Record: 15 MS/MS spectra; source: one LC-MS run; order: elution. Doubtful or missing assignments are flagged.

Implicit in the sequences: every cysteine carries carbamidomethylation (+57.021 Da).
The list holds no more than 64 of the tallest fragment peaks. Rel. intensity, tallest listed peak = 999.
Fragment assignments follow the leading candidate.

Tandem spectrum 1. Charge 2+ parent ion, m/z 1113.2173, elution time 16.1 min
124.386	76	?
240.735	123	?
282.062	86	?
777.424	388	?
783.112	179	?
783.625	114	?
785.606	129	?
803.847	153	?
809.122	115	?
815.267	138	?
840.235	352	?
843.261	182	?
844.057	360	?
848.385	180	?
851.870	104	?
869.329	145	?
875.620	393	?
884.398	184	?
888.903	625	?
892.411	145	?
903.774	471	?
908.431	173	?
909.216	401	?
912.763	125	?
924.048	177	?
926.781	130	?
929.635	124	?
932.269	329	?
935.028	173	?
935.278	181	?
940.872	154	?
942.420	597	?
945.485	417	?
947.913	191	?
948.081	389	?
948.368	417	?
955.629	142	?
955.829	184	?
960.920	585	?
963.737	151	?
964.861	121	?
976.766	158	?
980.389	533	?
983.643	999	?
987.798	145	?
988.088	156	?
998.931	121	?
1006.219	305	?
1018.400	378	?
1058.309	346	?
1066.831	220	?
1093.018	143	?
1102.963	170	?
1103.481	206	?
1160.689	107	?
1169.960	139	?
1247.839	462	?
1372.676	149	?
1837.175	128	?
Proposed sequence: unidentified

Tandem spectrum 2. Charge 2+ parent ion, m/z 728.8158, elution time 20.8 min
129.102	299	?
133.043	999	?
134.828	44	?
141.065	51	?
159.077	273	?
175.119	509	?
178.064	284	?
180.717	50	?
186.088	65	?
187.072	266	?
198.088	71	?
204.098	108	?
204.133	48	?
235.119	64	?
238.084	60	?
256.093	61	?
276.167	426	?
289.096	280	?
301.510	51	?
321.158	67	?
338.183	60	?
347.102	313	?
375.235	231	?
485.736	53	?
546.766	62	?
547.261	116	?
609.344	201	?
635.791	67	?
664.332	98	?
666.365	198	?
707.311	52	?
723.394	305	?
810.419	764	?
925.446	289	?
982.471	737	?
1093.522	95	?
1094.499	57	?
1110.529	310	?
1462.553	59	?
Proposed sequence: no confident match

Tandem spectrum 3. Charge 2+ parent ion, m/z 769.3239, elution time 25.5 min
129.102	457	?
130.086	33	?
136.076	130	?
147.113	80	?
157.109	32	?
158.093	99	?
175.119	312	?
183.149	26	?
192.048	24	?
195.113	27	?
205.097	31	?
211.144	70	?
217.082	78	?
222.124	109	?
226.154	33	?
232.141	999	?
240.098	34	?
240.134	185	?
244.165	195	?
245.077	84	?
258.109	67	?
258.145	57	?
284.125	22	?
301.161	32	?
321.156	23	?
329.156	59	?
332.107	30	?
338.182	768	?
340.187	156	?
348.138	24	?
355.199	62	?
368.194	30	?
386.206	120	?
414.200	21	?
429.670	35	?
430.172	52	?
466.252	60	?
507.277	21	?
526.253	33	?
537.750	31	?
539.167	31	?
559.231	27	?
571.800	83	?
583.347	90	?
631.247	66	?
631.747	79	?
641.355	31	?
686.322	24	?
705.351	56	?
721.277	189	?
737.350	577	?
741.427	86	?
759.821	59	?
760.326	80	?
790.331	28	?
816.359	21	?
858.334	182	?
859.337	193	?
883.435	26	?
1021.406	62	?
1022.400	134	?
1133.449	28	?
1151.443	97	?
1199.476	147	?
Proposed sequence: unidentified

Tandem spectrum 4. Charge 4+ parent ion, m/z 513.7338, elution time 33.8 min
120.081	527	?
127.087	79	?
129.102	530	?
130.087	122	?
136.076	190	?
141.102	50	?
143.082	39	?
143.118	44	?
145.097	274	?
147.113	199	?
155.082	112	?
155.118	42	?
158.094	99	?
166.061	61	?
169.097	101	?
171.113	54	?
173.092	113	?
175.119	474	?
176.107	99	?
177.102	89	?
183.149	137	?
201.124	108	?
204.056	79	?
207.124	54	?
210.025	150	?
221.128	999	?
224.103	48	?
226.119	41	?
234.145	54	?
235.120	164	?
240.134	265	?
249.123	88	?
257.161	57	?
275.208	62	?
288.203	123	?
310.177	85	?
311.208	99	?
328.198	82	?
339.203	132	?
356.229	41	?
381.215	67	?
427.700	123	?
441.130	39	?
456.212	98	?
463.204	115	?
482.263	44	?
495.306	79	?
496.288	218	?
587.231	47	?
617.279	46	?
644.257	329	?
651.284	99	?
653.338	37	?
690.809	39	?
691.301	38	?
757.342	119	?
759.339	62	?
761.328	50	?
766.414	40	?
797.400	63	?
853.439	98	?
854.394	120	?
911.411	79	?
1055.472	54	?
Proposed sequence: none found

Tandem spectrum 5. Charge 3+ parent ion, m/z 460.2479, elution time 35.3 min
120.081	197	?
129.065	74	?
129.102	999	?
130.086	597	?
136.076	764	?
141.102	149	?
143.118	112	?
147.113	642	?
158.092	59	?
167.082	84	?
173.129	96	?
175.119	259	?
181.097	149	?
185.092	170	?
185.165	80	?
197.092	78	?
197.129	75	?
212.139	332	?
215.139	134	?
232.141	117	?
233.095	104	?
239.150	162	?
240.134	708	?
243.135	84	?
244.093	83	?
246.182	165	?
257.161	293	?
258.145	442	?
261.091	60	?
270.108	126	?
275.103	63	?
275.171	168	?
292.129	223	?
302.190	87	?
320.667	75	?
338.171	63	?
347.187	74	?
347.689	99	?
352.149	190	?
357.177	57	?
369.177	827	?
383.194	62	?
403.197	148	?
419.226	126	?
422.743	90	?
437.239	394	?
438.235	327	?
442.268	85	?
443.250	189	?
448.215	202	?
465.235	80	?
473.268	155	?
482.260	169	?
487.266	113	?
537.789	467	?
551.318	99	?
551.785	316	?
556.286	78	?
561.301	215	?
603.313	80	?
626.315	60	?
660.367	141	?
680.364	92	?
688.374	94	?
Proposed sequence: unidentified

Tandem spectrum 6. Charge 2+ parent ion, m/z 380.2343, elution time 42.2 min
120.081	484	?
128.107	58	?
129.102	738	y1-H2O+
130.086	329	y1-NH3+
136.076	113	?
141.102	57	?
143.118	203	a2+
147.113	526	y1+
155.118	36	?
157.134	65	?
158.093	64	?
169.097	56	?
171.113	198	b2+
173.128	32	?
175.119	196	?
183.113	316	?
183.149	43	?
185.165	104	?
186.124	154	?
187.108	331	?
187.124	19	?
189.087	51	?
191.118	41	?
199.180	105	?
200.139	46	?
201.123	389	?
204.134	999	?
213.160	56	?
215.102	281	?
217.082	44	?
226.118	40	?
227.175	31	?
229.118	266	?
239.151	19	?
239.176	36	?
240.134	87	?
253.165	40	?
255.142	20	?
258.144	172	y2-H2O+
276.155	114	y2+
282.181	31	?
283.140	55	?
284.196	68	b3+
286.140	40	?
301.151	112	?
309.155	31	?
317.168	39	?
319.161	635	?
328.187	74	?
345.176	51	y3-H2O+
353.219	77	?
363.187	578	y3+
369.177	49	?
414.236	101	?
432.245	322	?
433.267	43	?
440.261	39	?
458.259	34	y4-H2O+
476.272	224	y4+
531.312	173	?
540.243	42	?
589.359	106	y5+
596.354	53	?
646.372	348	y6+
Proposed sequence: LGLISEK
P(correct): 0.95
Modifications: none
Theoretical neutral mass: 758.4538 Da
Precursor error: +0.3 ppm

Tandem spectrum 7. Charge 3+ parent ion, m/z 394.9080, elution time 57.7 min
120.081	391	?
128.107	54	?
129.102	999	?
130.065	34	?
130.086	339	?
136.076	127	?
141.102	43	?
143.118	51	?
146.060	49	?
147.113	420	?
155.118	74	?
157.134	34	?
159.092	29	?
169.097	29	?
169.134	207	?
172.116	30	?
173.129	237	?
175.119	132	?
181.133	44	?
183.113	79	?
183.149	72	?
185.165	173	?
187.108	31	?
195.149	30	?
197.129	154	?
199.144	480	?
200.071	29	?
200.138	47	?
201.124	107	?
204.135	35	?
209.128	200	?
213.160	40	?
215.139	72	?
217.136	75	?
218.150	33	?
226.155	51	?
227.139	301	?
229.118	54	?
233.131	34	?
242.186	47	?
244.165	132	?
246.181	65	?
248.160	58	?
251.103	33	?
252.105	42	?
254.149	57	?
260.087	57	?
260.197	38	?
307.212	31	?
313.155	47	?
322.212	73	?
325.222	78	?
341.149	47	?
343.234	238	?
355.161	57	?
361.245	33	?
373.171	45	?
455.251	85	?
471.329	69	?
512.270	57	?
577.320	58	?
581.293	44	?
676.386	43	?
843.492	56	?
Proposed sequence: no confident match

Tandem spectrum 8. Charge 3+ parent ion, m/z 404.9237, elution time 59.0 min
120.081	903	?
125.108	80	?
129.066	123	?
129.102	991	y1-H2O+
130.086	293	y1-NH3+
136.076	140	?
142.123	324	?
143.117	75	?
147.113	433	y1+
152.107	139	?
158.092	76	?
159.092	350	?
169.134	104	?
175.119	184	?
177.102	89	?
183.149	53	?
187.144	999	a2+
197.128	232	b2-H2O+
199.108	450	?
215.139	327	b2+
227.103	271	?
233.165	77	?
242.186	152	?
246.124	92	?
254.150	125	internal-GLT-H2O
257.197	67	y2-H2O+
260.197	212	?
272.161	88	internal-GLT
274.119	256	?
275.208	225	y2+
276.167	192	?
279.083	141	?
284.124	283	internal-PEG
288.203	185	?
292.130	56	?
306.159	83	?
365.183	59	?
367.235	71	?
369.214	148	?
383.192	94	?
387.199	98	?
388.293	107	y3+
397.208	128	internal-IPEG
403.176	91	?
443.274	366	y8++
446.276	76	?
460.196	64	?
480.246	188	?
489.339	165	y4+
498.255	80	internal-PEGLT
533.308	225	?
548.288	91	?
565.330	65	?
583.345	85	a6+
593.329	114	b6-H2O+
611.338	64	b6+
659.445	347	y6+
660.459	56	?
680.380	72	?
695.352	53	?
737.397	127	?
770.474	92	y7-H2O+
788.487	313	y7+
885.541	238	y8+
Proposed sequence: LTIPEGLTLKK
P(correct): 0.99
Modifications: none
Theoretical neutral mass: 1211.7489 Da
Precursor error: +0.3 ppm

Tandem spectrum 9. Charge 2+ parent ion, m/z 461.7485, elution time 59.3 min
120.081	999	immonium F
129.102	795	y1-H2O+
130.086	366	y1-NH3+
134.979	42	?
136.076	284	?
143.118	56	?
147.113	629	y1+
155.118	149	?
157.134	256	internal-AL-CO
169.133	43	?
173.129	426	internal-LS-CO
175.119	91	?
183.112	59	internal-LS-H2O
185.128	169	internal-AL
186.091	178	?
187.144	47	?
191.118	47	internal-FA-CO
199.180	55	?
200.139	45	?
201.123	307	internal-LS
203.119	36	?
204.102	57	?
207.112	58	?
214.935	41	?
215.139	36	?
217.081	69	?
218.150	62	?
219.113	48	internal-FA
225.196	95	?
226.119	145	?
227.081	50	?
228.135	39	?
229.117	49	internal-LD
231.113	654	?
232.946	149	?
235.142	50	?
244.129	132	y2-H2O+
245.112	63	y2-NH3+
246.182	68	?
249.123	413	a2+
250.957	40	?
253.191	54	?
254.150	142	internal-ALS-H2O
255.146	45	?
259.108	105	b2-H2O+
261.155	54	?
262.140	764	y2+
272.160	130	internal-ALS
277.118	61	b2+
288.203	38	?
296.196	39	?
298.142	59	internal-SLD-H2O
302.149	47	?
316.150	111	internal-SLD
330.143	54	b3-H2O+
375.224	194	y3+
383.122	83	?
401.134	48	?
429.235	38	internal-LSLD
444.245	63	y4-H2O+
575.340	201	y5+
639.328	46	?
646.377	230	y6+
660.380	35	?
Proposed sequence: EFALSLDK
P(correct): 0.85
Modifications: none
Theoretical neutral mass: 921.4807 Da
Precursor error: +1.8 ppm

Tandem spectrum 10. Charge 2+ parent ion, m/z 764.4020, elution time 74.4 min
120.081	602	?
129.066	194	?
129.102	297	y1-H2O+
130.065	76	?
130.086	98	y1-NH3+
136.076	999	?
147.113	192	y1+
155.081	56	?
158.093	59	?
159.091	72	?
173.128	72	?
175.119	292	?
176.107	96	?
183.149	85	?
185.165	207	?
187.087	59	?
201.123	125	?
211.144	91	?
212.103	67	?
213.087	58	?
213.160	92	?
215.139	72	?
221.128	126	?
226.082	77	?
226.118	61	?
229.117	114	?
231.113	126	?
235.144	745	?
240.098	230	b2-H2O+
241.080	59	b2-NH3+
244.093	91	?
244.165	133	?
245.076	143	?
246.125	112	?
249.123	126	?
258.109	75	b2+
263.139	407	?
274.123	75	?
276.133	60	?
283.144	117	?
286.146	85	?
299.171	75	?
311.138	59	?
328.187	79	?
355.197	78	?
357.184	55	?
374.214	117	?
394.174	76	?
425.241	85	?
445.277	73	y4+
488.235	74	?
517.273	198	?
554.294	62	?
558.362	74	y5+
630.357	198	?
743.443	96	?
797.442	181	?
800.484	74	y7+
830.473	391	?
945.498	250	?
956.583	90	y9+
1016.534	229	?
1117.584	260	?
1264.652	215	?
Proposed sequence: EQENAGVEILNAIK
P(correct): 0.90
Modifications: none
Theoretical neutral mass: 1526.7940 Da
Precursor error: -3.0 ppm

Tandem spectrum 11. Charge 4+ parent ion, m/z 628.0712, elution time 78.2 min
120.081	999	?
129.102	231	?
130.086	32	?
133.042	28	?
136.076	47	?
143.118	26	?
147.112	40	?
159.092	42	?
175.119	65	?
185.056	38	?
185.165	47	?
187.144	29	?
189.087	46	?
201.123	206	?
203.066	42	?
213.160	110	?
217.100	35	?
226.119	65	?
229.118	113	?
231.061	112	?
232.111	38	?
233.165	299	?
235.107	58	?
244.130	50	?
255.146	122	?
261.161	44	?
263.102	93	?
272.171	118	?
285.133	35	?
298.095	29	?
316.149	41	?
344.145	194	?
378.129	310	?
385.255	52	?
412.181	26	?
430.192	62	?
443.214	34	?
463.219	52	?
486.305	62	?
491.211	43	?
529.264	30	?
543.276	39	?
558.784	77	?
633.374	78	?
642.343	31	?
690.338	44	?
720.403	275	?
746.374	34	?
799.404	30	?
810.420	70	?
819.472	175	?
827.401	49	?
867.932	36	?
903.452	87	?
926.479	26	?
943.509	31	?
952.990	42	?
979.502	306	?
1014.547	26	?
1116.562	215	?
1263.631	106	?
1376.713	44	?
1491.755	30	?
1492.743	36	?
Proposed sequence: no confident match

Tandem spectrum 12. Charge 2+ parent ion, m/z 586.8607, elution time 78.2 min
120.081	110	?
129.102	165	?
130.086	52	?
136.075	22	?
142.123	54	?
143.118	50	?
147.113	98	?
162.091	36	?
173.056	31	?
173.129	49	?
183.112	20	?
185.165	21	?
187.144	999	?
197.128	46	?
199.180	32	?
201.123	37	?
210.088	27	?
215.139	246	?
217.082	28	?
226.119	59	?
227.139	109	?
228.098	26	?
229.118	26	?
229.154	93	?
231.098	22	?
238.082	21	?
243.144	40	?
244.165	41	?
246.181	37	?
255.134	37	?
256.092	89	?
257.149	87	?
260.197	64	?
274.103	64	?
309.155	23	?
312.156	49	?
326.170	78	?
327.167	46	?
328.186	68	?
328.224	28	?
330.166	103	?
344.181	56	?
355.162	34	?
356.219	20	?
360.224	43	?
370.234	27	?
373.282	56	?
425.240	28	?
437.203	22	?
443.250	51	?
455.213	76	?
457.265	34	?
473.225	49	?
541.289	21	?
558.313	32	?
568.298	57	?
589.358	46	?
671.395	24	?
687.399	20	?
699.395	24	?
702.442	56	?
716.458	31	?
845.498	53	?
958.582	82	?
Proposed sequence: unassigned

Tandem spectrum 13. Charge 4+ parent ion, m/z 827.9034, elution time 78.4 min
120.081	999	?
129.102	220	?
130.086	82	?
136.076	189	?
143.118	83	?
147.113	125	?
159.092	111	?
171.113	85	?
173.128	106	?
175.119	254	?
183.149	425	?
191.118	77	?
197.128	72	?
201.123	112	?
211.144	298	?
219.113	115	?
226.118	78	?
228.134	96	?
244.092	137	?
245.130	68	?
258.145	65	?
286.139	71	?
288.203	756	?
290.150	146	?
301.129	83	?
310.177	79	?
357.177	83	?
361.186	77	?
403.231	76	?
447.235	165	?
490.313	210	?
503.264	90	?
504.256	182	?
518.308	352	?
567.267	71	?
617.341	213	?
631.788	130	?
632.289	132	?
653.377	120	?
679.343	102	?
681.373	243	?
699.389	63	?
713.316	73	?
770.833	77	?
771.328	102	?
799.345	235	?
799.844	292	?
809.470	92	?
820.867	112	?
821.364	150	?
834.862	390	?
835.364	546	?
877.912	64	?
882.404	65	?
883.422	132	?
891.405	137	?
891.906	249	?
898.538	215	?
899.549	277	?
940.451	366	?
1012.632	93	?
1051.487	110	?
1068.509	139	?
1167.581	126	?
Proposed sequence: unknown

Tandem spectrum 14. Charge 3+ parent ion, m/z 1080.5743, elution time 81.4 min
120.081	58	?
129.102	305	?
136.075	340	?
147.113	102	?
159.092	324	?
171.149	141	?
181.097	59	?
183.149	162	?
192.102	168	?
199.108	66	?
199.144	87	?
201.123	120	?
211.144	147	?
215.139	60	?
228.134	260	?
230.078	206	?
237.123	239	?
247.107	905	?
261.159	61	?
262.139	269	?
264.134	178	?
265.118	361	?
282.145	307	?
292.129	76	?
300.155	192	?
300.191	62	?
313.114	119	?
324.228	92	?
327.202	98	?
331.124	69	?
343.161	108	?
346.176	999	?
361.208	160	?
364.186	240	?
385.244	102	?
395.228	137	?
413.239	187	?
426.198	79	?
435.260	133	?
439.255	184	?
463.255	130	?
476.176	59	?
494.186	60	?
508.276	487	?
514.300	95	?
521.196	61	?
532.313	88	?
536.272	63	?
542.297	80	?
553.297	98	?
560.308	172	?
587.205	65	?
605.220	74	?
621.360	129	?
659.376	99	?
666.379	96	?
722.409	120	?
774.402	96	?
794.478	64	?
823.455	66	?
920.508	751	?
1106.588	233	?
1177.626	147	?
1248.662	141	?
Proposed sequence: no reliable match

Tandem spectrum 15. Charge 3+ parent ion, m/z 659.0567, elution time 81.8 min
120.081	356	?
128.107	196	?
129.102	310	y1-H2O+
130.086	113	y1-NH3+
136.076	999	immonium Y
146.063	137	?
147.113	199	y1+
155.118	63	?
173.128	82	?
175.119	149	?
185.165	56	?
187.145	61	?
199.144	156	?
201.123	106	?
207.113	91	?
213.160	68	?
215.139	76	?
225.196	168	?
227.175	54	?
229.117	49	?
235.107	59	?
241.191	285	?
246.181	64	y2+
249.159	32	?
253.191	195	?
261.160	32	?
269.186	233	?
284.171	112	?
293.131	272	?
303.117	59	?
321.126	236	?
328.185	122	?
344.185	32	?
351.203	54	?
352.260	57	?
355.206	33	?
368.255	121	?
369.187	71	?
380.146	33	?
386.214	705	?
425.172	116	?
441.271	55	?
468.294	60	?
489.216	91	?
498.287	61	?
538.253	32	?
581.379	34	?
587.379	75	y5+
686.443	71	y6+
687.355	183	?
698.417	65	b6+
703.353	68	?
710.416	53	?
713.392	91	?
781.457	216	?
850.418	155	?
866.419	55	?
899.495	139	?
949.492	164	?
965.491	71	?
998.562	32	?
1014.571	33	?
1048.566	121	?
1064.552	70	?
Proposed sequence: KVTLQQVTDYIVDIIVK
P(correct): 0.65

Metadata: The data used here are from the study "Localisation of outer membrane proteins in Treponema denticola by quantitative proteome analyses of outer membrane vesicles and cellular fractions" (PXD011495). The material is from Treponema denticola ATCC 35405. Sample details: strain: ATCC 35405. The protein sample was treated with trypsin for digestion. MS instrument: Q Exactive.